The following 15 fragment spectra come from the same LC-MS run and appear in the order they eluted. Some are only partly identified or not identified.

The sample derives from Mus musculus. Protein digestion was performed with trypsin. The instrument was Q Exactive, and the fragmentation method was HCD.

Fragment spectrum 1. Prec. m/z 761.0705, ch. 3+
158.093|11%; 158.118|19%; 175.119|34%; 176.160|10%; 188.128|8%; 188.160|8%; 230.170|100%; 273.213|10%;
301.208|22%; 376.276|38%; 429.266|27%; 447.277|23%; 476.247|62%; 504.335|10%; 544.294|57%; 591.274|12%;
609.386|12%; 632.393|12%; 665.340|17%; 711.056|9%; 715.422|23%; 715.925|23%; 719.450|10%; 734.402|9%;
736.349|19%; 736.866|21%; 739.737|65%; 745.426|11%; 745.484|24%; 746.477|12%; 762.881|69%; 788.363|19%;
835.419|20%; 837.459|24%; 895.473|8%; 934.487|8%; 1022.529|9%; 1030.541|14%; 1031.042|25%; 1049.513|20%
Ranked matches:
#1 (tmt)-AQN(deam)EDM(ox)EK(tmt)DLQQK(tmt) (confidence 98%)
Ions assigned: 376.276 (y1), 504.335 (y2), 632.393 (y3), 745.484 (y4), 609.386 (y6++), 301.208 (b1), 429.266 (b2), 544.294 (b3), 788.363 (b5), 273.213 (a1), 739.737 (parent-CH4SO+++), 715.422 (internal EK(tmt)DL), 230.170 (cleaved tag)

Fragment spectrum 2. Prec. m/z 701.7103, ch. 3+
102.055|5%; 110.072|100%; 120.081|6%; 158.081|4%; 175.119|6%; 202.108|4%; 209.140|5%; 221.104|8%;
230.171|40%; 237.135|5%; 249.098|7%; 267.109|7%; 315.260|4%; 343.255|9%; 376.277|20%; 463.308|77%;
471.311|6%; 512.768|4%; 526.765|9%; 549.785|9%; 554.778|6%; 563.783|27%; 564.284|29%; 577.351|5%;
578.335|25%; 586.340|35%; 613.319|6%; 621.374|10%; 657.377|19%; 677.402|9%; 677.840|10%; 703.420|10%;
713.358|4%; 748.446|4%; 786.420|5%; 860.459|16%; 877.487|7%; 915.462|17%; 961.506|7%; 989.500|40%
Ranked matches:
#1 (tmt)-FGPERM(ox)YIDSWVK(tmt) via the M+1 peak (confidence 60%)
Ions assigned: 376.277 (y1), 563.783 (b7++), 677.840 (b9++), 554.778 (b7-H2O++), 102.055 (imm E), 120.081 (imm F), 230.171 (cleaved tag), 564.284 (b7++ isotope)

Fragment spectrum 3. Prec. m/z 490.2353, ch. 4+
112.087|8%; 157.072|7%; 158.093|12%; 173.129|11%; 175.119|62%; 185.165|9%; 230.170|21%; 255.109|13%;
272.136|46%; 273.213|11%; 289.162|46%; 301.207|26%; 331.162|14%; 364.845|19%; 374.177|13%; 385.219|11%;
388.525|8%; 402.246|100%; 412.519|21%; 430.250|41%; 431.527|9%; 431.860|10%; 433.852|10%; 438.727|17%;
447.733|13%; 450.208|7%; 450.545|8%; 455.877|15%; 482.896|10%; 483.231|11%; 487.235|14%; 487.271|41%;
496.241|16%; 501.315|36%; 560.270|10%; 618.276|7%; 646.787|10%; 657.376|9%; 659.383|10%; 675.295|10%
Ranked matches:
#1 (tmt)-AEGLGM(ox)VNEDGTVINR with a potassium ion in place of a proton (+37.956 Da); the site is not settled (confidence 90%)
Ions assigned: 175.119 (y1), 289.162 (y2), 402.246 (y3), 501.315 (y4), 659.383 (y6), 301.207 (b1), 430.250 (b2), 487.271 (b3), 657.376 (b5), 158.093 (y1-NH3), 272.136 (y2-NH3), 385.219 (y3-NH3), 273.213 (a1), 112.087 (imm R-NH3), 230.170 (cleaved tag)

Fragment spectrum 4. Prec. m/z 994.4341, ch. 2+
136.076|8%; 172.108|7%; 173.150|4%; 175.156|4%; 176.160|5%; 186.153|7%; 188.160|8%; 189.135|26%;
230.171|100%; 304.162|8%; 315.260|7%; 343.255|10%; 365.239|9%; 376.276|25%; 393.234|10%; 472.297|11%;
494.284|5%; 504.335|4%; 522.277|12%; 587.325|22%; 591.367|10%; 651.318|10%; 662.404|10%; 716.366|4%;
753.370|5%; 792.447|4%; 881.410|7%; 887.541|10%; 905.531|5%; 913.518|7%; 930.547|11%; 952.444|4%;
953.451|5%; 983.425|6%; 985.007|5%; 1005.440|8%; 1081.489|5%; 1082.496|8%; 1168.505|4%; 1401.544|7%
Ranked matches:
#1 (tmt)-LEDEC(cam)EYAC(cam)GVEDR(me) (confidence 90%)
Ions assigned: 189.135 (y1), 304.162 (y2), 983.425 (y8), 1401.544 (y11), 343.255 (b1), 472.297 (b2), 587.325 (b3), 716.366 (b4), 1005.440 (b6), 1168.505 (b7), 172.108 (y1-NH3), 315.260 (a1), 136.076 (imm Y), 230.171 (cleaved tag)

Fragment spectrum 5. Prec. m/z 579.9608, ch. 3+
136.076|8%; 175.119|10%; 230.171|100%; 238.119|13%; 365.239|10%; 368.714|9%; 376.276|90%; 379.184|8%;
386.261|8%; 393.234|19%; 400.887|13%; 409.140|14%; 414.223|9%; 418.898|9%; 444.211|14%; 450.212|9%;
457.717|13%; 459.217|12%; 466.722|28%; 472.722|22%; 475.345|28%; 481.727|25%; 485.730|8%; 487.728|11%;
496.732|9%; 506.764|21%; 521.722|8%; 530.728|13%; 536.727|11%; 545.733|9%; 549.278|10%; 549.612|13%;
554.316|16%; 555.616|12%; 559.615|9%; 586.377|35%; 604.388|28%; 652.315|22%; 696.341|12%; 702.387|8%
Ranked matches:
#1 (tmt)-YSTDVSVDEVK(tmt) and a calcium ion in place of two protons (+37.947 Da), position not fixed by the fragments (confidence 90%)
Ions assigned: 376.276 (y1), 475.345 (y2), 379.184 (y4++), 393.234 (b1), 696.341 (b4), 365.239 (a1), 136.076 (imm Y), 230.171 (cleaved tag)

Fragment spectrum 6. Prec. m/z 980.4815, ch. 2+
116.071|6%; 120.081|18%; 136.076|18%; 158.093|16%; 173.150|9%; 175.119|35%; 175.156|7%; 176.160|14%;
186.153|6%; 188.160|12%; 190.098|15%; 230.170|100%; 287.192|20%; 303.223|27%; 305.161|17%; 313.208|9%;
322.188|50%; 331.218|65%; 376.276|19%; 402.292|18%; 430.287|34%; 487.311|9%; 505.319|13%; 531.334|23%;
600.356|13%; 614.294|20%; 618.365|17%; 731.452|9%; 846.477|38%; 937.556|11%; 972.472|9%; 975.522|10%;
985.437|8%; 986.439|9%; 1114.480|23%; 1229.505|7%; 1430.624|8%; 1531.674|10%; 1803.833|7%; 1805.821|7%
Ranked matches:
#1 (tmt)-TVTSLDENQEYEFR (confidence 99%)
Ions assigned: 175.119 (y1), 322.188 (y2), 614.294 (y4), 985.437 (y7), 1114.480 (y8), 1229.505 (y9), 331.218 (b1), 430.287 (b2), 531.334 (b3), 618.365 (b4), 731.452 (b5), 846.477 (b6), 975.522 (b7), 158.093 (y1-NH3), 305.161 (y2-NH3), 600.356 (b4-H2O), 303.223 (a1), 402.292 (a2), 120.081 (imm F), 136.076 (imm Y), 230.170 (cleaved tag), 986.439 (y7 isotope)

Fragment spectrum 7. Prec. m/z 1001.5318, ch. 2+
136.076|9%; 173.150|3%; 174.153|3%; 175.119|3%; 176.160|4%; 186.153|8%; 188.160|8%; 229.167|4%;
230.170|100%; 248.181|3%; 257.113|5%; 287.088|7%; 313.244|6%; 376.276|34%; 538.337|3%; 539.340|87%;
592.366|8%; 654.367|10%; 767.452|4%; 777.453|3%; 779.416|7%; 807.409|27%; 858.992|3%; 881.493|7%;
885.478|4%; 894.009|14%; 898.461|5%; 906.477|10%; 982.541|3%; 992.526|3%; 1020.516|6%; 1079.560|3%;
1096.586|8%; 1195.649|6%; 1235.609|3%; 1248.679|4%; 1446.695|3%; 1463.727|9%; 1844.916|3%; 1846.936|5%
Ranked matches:
#1 (tmt)-DAYK(succ)VNTNLDYK(tmt) (confidence 80%)
Ions assigned: 376.276 (y1), 539.340 (y2), 654.367 (y3), 767.452 (y4), 881.493 (y5), 982.541 (y6), 1096.586 (y7), 1195.649 (y8), 807.409 (b4), 906.477 (b5), 1020.516 (b6), 1235.609 (b8), 1463.727 (b10), 1079.560 (y7-NH3), 1446.695 (b10-NH3), 779.416 (a4), 992.526 (parent-H2O++), 136.076 (imm Y), 230.170 (cleaved tag)

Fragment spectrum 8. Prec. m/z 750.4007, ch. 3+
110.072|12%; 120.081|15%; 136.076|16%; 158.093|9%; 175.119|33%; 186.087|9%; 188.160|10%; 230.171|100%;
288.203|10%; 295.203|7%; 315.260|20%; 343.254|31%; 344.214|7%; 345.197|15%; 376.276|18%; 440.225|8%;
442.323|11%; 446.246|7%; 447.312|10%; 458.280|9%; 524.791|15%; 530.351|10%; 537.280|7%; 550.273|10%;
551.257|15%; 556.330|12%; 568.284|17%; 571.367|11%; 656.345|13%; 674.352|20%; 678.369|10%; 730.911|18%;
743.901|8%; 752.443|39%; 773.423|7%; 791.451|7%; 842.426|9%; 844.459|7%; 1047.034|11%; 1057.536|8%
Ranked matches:
#1 (tmt)-DTVEVALEDK(tmt)GD(-h2o)NTFR (confidence 85%)
Ions assigned: 175.119 (y1), 537.280 (y4), 524.791 (y7++), 345.197 (b1), 446.246 (b2), 674.352 (b4), 773.423 (b5), 844.459 (b6), 158.093 (y1-NH3), 656.345 (b4-H2O), 120.081 (imm F), 230.171 (cleaved tag)

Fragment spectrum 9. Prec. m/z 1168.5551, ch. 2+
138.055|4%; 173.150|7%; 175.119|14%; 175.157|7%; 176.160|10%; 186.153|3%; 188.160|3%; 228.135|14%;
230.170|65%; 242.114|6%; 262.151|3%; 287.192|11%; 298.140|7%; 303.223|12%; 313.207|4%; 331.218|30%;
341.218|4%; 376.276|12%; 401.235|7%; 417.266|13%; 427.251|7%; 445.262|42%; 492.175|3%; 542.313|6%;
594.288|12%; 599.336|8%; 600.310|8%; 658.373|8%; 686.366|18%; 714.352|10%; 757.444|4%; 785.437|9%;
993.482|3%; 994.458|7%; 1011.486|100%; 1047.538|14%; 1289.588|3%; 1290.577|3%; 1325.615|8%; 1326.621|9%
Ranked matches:
#1 (tmt)-TNPGSVFDYDPAED(-h2o)NIQSR (confidence 90%)
Ions assigned: 175.119 (y1), 262.151 (y2), 714.352 (y6), 1011.486 (y9), 1289.588 (y11), 331.218 (b1), 445.262 (b2), 542.313 (b3), 599.336 (b4), 686.366 (b5), 785.437 (b6), 1047.538 (b8), 1325.615 (b10), 600.310 (y5-NH3), 993.482 (y9-H2O), 994.458 (y9-NH3), 427.251 (b2-H2O), 303.223 (a1), 417.266 (a2), 658.373 (a5), 757.444 (a6), 228.135 (internal NI), 242.114 (internal PGS), 298.140 (internal PAE), 230.170 (cleaved tag), 1326.621 (b10 isotope)

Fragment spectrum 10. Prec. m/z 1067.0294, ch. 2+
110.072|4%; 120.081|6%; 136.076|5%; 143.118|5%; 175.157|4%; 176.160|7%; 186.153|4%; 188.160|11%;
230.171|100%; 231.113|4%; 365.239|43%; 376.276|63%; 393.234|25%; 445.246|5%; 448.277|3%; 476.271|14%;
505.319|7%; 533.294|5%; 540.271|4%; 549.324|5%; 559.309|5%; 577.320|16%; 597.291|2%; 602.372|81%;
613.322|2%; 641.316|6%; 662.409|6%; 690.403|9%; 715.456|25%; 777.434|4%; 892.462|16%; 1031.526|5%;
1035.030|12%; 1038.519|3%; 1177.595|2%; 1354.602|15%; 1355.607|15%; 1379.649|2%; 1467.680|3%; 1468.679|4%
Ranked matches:
#1 (tmt)-YM(ox)TISDEW(diox)DIPEK(tmt) (confidence 85%)
Ions assigned: 376.276 (y1), 505.319 (y2), 602.372 (y3), 715.456 (y4), 1177.595 (y7), 1379.649 (y9), 393.234 (b1), 540.271 (b2), 641.316 (b3), 1031.526 (y6-NH3), 476.271 (b2-CH4SO), 577.320 (b3-CH4SO), 690.403 (b4-CH4SO), 777.434 (b5-CH4SO), 892.462 (b6-CH4SO), 1354.602 (b9-CH4SO), 1467.680 (b10-CH4SO), 365.239 (a1), 613.322 (a3), 1035.030 (parent-CH4SO++), 136.076 (imm Y), 230.171 (cleaved tag), 1355.607 (b9-CH4SO isotope), 1468.679 (b10-CH4SO isotope)

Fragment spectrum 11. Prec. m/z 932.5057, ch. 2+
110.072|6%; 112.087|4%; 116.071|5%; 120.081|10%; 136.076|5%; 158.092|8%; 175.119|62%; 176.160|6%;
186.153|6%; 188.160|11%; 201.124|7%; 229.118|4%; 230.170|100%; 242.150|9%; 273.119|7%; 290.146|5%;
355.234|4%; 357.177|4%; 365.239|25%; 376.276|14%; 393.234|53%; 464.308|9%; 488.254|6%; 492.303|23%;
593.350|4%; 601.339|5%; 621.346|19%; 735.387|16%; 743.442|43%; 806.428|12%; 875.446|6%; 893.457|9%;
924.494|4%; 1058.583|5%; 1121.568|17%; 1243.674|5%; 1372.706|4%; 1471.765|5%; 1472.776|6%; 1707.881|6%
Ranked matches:
#1 (tmt)-YVENASIDIQIVDR (confidence 99%)
Ions assigned: 175.119 (y1), 290.146 (y2), 743.442 (y6), 1058.583 (y9), 1243.674 (y11), 1372.706 (y12), 1471.765 (y13), 393.234 (b1), 492.303 (b2), 621.346 (b3), 735.387 (b4), 806.428 (b5), 893.457 (b6), 1121.568 (b8), 158.092 (y1-NH3), 273.119 (y2-NH3), 875.446 (b6-H2O), 365.239 (a1), 464.308 (a2), 593.350 (a3), 201.124 (internal SI), 229.118 (internal VE), 242.150 (internal IQ), 355.234 (internal IQI), 357.177 (internal DIQ), 112.087 (imm R-NH3), 136.076 (imm Y), 230.170 (cleaved tag), 1472.776 (y13 isotope)

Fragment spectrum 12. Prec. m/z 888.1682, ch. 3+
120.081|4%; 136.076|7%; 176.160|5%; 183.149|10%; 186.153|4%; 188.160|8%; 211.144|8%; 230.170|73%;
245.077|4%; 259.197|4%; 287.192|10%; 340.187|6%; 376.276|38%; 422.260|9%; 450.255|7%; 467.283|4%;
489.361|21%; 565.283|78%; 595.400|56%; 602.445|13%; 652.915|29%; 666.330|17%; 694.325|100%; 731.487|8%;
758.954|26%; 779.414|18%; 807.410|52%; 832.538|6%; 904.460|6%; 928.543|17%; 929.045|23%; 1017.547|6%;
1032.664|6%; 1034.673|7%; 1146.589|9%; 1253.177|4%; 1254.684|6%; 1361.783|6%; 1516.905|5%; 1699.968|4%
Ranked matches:
#1 (tmt)-GYDEIPLEPN(deam)DK(tmt)TEILK(tmt) (confidence 98%)
Ions assigned: 376.276 (y1), 489.361 (y2), 602.445 (y3), 731.487 (y4), 832.538 (y5), 595.400 (y6++), 652.915 (y7++), 1516.905 (y9), 758.954 (y9++), 928.543 (y12++), 287.192 (b1), 450.255 (b2), 565.283 (b3), 694.325 (b4), 807.410 (b5), 904.460 (b6), 1017.547 (b7), 1146.589 (b8), 259.197 (a1), 422.260 (a2), 666.330 (a4), 779.414 (a5), 183.149 (internal IP-CO), 211.144 (internal IP), 245.077 (internal DE), 340.187 (internal EIP), 136.076 (imm Y), 230.170 (cleaved tag), 929.045 (y12++ isotope)

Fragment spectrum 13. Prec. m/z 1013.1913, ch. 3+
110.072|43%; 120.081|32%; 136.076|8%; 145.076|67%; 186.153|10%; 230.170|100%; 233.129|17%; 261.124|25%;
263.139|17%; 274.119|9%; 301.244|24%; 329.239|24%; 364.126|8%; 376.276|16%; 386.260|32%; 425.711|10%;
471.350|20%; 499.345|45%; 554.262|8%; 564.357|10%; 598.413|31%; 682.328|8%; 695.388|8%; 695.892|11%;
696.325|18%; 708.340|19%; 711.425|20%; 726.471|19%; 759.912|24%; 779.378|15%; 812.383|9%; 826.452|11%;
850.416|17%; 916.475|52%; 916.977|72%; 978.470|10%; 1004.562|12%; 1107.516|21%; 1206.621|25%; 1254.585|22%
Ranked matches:
#1 (tmt)-VGLVQYN(deam)SDPTDEFFLRDFSTK(tmt) (confidence 90%)
Ions assigned: 376.276 (y1), 564.357 (y3), 711.425 (y4), 826.452 (y5), 695.388 (y9++), 759.912 (y10++), 916.475 (y13++), 329.239 (b1), 386.260 (b2), 499.345 (b3), 598.413 (b4), 726.471 (b5), 1004.562 (b7), 1206.621 (b9), 301.244 (a1), 471.350 (a3), 120.081 (imm F), 136.076 (imm Y), 230.170 (cleaved tag), 695.892 (y9++ isotope), 916.977 (y13++ isotope)

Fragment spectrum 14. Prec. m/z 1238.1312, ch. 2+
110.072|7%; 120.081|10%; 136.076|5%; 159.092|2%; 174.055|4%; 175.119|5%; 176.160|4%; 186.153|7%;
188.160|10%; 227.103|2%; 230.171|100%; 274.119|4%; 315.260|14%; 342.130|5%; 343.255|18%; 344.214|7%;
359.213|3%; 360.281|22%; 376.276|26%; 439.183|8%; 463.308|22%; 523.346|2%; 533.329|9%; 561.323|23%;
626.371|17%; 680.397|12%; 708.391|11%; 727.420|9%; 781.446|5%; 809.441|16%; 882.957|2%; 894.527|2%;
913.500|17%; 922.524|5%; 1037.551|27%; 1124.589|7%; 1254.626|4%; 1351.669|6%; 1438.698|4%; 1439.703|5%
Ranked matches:
#1 (tmt)-LW(diox)FTLDSPPEDWTYSK(tmt) (confidence 90%)
Ions assigned: 376.276 (y1), 463.308 (y2), 626.371 (y3), 727.420 (y4), 913.500 (y5), 1254.626 (y8), 1351.669 (y9), 1438.698 (y10), 343.255 (b1), 561.323 (b2), 708.391 (b3), 809.441 (b4), 922.524 (b5), 1037.551 (b6), 1124.589 (b7), 315.260 (a1), 533.329 (a2), 680.397 (a3), 781.446 (a4), 894.527 (a5), 227.103 (internal PE), 342.130 (internal PED), 439.183 (internal PPED), 120.081 (imm F), 136.076 (imm Y), 159.092 (imm W), 230.171 (cleaved tag), 1439.703 (y10 isotope)

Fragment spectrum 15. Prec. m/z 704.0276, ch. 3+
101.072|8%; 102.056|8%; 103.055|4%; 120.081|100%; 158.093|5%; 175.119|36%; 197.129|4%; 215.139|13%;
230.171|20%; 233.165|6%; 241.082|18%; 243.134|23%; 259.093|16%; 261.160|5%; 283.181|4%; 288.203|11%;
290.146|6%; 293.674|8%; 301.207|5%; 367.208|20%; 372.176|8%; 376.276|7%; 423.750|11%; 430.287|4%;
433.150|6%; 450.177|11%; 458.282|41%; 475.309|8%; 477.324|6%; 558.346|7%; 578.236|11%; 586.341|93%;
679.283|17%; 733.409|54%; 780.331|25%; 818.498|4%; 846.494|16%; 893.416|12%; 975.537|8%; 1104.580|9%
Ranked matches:
#1 (tmt)-K(succ)QFLEELLTTQC(cam)DR (confidence 90%)
Ions assigned: 175.119 (y1), 290.146 (y2), 450.177 (y3), 578.236 (y4), 679.283 (y5), 780.331 (y6), 893.416 (y7), 458.282 (b1), 586.341 (b2), 293.674 (b2++), 733.409 (b3), 367.208 (b3++), 846.494 (b4), 423.750 (b4++), 975.537 (b5), 1104.580 (b6), 158.093 (y1-NH3), 433.150 (y3-NH3), 430.287 (a1), 558.346 (a2), 818.498 (a4), 197.129 (internal LT-H2O), 215.139 (internal LT), 233.165 (internal FL-CO), 241.082 (internal EE-H2O), 243.134 (internal LE), 259.093 (internal EE), 261.160 (internal FL), 372.176 (internal LEE), 101.072 (imm Q), 102.056 (imm E), 120.081 (imm F), 230.171 (cleaved tag)